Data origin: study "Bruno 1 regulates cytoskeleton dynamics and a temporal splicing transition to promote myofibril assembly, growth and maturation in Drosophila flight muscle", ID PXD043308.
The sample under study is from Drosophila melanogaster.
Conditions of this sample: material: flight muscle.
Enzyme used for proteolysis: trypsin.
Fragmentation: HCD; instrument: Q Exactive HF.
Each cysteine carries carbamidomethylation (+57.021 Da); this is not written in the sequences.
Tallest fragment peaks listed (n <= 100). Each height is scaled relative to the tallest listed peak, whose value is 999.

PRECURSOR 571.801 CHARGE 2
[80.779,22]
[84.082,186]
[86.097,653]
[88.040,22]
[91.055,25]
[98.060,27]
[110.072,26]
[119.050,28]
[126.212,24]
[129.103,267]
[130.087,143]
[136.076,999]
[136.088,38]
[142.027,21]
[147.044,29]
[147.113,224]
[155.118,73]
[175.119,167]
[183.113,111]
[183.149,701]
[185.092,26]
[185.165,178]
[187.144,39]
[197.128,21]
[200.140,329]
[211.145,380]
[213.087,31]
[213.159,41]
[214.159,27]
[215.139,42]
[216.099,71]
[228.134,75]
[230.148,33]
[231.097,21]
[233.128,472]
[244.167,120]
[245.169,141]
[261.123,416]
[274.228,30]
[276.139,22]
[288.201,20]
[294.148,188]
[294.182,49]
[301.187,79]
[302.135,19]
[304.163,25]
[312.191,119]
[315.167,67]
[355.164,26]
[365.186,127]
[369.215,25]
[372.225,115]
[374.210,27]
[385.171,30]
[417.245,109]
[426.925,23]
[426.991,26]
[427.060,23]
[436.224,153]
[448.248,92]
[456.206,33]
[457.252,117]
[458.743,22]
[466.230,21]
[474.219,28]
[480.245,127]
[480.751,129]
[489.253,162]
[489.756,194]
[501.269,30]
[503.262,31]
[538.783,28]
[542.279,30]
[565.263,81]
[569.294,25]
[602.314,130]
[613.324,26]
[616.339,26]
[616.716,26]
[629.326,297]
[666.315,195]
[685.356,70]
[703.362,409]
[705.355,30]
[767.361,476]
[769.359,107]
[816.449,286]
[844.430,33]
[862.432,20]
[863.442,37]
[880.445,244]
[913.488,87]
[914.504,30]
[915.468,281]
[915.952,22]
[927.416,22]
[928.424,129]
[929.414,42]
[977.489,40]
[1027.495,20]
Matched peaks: 175.119: y1 | 304.163: y2 | 503.262: y4 | 616.339: y5 | 844.430: y7 | 915.468: y8 | 228.134: b2 | 200.140: a2 | 86.097: imm. L/I
Match: NIANNIQAER (prob. 90%)
Modifications: none
Theoretical neutral mass: 1141.5840 Da
Protein: Muscle-specific protein 300 kDa (Msp300, M9MRD1)
Residues: 10225-10234
Organism: Drosophila melanogaster
Observed mass: 1141.587 Da
Order not fixed by the main ion series: N1-I2, Q7-A8
Looks chimeric with: YPLTTEAAM(+15.99)K, 2+, precursor 570.78. Ions: 147.113: y1 | 261.123: b2 | 294.148: y2 | 365.186: y3 | 374.210: b3 | 436.224: y4 | 565.263: y5 | 666.315: y6 | 767.361: y7 | 880.445: y8